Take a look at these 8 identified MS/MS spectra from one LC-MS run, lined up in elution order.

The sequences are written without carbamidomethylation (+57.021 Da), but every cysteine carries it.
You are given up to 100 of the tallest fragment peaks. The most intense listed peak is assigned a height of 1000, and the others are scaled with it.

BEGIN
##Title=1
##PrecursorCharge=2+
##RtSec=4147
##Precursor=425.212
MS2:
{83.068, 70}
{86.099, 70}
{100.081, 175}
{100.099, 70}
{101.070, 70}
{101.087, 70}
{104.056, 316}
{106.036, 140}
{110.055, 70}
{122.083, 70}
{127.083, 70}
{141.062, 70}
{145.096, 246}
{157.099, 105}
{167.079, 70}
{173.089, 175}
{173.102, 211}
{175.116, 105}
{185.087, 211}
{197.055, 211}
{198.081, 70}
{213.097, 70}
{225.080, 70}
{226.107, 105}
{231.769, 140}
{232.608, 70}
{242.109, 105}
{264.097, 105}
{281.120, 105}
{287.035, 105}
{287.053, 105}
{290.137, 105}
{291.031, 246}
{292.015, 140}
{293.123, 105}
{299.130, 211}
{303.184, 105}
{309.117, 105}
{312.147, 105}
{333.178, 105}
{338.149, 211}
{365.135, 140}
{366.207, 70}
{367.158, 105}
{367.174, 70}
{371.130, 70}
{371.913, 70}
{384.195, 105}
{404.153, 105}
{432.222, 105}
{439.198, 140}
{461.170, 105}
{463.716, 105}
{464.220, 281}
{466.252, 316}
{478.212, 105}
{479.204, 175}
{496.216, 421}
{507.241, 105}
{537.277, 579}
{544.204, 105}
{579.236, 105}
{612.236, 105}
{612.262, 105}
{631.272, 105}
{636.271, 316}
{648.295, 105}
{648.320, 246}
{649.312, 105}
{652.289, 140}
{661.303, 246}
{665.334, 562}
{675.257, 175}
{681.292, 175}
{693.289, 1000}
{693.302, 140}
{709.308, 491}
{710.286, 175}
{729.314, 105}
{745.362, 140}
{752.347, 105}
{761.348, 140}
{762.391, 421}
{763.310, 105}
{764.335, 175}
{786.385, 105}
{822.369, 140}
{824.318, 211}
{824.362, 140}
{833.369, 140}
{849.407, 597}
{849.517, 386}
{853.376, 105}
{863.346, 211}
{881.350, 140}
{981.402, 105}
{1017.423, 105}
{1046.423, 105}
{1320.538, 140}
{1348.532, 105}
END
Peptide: SPQAYQR
Estimated confidence: 99%
Runners-up: none
Modified residues: none
Chemical formula: C36H56N12O12
Species: Helicobacter pylori
Peak assignments:
- 537.277: y4
- 665.334: y5
- 762.391: y6
- 466.252: y3
- 648.320: y5-NH3
- 185.087: b2
- 745.362: y6-NH3
- 157.099: a2
- 175.116: y1
- 303.184: y2
- 333.178: y5²⁺
- 367.158: b4-NH3
- 384.195: b4
- 649.312: y5-NH3 M+1
- 101.070: imm Q
- 167.079: b2-H2O

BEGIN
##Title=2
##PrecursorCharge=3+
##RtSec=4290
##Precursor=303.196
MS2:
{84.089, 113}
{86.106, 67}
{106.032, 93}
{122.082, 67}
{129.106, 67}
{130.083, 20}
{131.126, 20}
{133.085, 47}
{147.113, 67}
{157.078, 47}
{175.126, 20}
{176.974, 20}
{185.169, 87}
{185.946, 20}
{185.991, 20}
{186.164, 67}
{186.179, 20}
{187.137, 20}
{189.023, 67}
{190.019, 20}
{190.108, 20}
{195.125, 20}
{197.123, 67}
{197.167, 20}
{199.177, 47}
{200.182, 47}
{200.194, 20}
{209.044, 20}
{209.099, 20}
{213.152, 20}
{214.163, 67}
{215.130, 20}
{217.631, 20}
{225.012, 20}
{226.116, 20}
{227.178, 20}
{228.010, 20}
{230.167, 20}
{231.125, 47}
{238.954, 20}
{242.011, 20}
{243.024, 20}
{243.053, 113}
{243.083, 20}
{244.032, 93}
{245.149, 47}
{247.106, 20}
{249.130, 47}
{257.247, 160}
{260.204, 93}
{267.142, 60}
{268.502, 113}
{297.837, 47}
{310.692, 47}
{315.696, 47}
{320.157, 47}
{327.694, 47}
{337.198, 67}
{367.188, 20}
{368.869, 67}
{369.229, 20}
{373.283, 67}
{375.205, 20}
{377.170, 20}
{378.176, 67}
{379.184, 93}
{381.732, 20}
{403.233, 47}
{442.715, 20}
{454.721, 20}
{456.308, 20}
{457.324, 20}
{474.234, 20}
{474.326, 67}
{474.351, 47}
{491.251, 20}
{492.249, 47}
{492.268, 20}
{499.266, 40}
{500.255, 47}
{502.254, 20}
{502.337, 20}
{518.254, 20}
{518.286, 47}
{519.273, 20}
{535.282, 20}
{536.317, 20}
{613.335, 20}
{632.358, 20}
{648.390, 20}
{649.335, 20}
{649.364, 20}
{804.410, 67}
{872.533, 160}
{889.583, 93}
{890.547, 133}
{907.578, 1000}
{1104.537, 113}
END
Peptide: KHAPTILK
Estimated confidence: 90%
Runners-up: none
Modified residues: none
Chemical formula: C42H74N12O10
Peak assignments:
- 907.578: p
- 260.204: y2
- 129.106: y1-H2O
- 147.113: y1
- 337.198: b3
- 373.283: y3
- 474.326: y4
- 249.130: b2-NH3
- 315.696: b6-H2O²⁺
- 518.286: b5-NH3
- 130.083: y1-NH3
- 187.137: y3²⁺
- 217.631: b4²⁺
- 381.732: y7-NH3²⁺
- 456.308: y4-H2O
- 535.282: b5
- 648.390: b6

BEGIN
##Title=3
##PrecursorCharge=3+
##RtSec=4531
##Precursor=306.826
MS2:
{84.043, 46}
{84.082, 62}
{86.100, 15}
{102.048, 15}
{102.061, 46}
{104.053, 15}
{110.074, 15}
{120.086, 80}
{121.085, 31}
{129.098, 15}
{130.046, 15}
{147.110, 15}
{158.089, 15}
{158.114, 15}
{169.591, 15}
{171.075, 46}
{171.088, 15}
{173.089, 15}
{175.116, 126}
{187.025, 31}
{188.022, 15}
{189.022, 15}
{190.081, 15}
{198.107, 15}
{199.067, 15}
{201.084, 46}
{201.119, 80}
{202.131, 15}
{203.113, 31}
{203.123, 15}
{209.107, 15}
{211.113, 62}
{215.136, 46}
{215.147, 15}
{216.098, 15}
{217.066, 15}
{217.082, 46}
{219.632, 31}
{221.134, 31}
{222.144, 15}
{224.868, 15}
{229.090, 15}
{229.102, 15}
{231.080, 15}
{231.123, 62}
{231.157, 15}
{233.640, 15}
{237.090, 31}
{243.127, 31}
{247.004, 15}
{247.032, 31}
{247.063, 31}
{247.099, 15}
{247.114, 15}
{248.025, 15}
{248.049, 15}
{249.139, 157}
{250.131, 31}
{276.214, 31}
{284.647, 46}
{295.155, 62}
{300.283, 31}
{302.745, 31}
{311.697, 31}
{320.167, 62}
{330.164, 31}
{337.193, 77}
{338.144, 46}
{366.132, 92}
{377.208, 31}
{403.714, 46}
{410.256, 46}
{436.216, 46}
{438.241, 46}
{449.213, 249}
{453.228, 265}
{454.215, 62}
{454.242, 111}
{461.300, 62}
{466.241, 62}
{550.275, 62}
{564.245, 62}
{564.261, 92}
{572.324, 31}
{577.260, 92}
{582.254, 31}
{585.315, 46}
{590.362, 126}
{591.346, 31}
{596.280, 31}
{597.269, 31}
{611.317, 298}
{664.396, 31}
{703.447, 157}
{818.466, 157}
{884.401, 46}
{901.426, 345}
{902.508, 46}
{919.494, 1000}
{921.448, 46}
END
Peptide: KHAEFMR
Estimated confidence: 90%
Runners-up: none
Modified residues: none
Chemical formula: C40H63N13O10S
Species: Helicobacter pylori
Peak assignments:
- 453.228: y3
- 449.213: b4-NH3
- 249.139: b2-NH3
- 175.116: y1
- 564.261: y4-H2O
- 337.193: b3
- 84.082: imm K-NH3
- 320.167: b3-NH3
- 466.241: b4
- 84.043: imm E-H2O
- 338.144: int. HAE
- 436.216: y3-NH3
- 438.241: a4
- 582.254: y4
- 596.280: b5-NH3
- 104.053: imm M
- 110.074: imm H
- 158.089: y1-NH3

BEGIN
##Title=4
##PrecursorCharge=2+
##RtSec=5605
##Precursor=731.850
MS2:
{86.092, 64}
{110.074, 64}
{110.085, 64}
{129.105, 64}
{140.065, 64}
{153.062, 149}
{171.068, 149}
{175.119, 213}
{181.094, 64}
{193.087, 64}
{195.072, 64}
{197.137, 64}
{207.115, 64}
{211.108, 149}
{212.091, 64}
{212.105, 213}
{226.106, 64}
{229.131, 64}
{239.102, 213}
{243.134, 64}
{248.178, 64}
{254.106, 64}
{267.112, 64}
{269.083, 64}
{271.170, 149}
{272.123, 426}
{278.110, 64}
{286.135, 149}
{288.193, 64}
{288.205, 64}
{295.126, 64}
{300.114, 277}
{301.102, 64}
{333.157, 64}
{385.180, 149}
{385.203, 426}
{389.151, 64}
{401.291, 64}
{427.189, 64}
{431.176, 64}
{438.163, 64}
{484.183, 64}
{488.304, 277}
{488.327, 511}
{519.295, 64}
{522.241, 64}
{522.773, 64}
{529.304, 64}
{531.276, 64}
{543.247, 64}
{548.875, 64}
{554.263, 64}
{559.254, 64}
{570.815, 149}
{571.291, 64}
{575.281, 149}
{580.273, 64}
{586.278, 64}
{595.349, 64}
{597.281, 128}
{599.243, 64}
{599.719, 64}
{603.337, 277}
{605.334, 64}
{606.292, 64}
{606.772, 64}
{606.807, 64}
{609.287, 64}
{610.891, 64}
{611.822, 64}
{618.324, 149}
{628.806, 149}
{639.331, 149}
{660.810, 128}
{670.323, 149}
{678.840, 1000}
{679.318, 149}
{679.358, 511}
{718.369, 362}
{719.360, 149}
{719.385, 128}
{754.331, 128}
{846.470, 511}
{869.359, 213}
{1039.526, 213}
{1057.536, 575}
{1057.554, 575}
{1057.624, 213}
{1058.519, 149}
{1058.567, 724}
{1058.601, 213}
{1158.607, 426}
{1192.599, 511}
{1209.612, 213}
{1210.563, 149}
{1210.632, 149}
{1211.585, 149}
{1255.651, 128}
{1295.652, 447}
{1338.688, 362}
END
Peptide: [+42.0106]-M[+15.9949]DTPNKDDSIIR
Estimated confidence: 99%
Runners-up: none
Modified residues: acetylation on the N-terminus and oxidation on M1
Chemical formula: C59H99N17O24S
Species: Helicobacter pylori
Peak assignments:
- 1058.567: y9 M+1
- 1057.554: y9
- 488.327: y4
- 846.470: y7
- 1158.607: y10
- 718.369: y6
- 603.337: y5
- 175.119: y1
- 1039.526: y9-H2O
- 271.170: y2-NH3
- 570.815: y10-H2O²⁺
- 628.806: y11-NH3²⁺
- 719.360: y6 M+1
- 1255.651: y11-H2O
- 288.205: y2
- 401.291: y3
- 431.176: int. DDSI
- 529.304: y9²⁺
- 571.291: y10-NH3²⁺

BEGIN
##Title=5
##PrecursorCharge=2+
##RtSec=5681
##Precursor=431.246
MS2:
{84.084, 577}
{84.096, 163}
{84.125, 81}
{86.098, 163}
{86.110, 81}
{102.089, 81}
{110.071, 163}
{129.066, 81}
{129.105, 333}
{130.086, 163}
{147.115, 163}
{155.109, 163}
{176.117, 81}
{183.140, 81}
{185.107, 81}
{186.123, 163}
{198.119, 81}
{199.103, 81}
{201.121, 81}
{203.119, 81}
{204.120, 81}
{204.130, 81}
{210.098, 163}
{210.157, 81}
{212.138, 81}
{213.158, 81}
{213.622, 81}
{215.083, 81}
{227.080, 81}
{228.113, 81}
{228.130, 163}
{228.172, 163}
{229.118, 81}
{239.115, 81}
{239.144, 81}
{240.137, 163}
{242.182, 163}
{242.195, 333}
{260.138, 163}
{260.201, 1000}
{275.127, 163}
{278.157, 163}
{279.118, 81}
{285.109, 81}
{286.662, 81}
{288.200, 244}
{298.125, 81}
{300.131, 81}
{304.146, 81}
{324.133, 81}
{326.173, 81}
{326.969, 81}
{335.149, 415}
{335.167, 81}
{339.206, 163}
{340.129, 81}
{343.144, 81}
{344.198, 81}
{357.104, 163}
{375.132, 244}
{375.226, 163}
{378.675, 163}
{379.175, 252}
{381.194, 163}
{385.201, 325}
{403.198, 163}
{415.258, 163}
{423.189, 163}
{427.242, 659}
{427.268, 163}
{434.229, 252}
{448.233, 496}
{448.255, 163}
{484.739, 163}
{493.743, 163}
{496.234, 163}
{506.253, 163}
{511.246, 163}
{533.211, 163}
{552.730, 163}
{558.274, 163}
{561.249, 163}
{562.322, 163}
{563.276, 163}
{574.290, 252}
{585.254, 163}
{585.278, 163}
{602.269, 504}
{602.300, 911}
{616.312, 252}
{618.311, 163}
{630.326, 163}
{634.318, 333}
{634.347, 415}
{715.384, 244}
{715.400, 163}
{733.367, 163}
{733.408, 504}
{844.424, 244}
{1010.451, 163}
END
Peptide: KVQMDIK
Estimated confidence: 99%
Runners-up: none
Modified residues: none
Chemical formula: C37H68N10O11S
Species: Helicobacter pylori
Peak assignments:
- 260.201: y2
- 602.300: b5
- 733.408: y6
- 129.105: y1-H2O
- 634.318: y5
- 616.312: y5-H2O
- 375.132: int. QMD
- 715.384: b6
- 86.098: imm L/I
- 130.086: y1-NH3
- 147.115: y1
- 228.172: b2
- 339.206: b3-NH3
- 375.226: y3
- 506.253: y4
- 585.278: b5-NH3
- 210.157: b2-H2O

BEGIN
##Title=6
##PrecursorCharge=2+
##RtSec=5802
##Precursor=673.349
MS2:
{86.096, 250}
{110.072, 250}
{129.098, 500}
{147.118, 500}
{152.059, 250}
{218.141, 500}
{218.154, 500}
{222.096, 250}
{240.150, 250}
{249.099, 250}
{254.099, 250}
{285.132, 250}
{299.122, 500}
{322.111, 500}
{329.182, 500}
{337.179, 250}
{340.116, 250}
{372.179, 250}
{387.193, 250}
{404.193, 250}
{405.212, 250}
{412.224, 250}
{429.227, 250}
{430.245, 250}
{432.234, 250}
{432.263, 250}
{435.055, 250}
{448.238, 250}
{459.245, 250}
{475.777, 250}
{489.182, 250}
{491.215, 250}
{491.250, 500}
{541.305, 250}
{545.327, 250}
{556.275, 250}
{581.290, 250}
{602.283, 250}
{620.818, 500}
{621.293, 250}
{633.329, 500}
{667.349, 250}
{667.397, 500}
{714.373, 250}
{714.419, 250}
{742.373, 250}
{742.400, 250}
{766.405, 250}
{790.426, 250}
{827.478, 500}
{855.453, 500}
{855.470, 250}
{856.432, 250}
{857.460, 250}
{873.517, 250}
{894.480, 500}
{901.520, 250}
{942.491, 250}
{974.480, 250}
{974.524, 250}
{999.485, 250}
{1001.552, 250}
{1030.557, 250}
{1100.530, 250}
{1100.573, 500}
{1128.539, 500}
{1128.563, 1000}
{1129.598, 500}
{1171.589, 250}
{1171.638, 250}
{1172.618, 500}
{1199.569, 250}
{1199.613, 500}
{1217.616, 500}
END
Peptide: TNRPSSVISGEAK
Estimated confidence: 90%
Runners-up: none
Modified residues: none
Chemical formula: C55H96N18O21
Species: Helicobacter pylori
Peak assignments:
- 1128.563: b11
- 147.118: y1
- 218.154: y2
- 329.182: y3-H2O
- 491.250: y5
- 827.478: a8
- 1100.573: a11
- 1199.613: b12
- 86.096: imm L/I
- 387.193: y4-NH3
- 430.245: y9-H2O²⁺
- 556.275: b5
- 742.373: b7
- 790.426: y8
- 855.470: b8
- 942.491: b9
- 974.524: y10
- 999.485: b10

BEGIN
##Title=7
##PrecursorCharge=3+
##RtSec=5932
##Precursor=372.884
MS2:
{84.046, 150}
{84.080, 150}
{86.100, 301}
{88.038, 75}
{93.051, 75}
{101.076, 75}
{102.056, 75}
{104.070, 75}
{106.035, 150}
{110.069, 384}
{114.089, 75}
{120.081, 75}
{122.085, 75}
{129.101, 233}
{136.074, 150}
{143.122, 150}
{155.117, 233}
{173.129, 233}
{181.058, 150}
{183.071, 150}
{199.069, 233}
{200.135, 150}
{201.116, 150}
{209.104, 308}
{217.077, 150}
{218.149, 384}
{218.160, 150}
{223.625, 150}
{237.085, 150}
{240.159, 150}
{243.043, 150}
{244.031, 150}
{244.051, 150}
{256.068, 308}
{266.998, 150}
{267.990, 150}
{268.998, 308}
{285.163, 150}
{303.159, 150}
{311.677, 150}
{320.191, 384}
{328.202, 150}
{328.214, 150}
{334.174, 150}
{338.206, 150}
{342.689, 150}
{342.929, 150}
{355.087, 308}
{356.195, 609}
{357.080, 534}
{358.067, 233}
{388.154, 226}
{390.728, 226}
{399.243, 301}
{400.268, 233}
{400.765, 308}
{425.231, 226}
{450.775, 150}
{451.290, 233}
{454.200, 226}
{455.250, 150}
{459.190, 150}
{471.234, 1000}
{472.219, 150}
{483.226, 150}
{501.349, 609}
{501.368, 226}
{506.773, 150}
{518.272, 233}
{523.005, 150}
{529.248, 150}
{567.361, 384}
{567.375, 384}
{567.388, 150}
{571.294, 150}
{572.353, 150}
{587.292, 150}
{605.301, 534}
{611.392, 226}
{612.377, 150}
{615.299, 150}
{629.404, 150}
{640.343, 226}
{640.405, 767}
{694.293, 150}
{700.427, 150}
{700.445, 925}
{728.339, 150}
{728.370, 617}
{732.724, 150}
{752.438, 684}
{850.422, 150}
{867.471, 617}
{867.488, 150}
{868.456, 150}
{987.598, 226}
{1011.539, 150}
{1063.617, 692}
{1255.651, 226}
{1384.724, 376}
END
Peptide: ESTVAQVVRK
Estimated confidence: 90%
Runners-up: none
Modified residues: none
Chemical formula: C47H85N15O16
Species: Helicobacter pylori
Peak assignments:
- 700.445: y6
- 501.349: y4
- 129.101: y1-H2O
- 199.069: b2-H2O
- 400.268: y7²⁺
- 987.598: y9
- 84.046: imm E-H2O
- 84.080: imm K-NH3
- 217.077: b2
- 450.775: y8²⁺
- 612.377: y5-NH3
- 629.404: y5
- 102.056: a1

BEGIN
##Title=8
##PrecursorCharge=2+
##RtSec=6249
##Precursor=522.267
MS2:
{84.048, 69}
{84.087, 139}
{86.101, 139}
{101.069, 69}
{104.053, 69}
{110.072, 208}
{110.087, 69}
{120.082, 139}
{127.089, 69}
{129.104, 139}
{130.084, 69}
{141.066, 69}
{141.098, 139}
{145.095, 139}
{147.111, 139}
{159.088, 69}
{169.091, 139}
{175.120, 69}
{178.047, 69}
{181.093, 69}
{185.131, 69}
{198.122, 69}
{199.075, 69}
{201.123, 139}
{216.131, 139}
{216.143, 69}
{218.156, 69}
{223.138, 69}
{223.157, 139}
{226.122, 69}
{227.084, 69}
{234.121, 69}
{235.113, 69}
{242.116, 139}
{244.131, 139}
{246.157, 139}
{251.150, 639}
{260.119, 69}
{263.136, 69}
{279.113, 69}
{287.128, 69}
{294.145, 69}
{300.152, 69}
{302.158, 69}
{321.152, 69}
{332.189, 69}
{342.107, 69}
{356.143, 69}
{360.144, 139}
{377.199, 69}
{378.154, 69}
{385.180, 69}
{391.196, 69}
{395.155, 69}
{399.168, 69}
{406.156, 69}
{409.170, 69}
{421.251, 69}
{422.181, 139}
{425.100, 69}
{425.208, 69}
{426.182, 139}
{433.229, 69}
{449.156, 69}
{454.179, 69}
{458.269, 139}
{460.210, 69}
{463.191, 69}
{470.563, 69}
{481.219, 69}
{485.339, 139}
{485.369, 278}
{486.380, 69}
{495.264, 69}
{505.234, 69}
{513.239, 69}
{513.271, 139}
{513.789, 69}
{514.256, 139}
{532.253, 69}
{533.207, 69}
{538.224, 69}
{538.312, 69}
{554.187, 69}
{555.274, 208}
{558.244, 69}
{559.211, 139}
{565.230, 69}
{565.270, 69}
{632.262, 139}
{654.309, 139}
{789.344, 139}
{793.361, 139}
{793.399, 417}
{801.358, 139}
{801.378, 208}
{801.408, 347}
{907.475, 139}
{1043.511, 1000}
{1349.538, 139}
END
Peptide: HLSSWTNAK
Estimated confidence: 99%
Runners-up: none
Modified residues: none
Chemical formula: C46H70N14O14
Species: Helicobacter pylori
Peak assignments:
- 1043.511: p
- 251.150: b2
- 793.399: y7
- 110.072: imm H
- 129.104: y1-H2O
- 147.111: y1
- 201.123: y2-NH3
- 223.157: a2
- 513.271: p-H2O²⁺
- 130.084: y1-NH3
- 159.088: imm W
- 218.156: y2
- 332.189: y3
- 425.208: b4
- 433.229: y4

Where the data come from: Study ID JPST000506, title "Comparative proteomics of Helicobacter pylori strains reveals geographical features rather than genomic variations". Conditions of this sample: organism: Helicobacter pylori. Digestion protease: trypsin.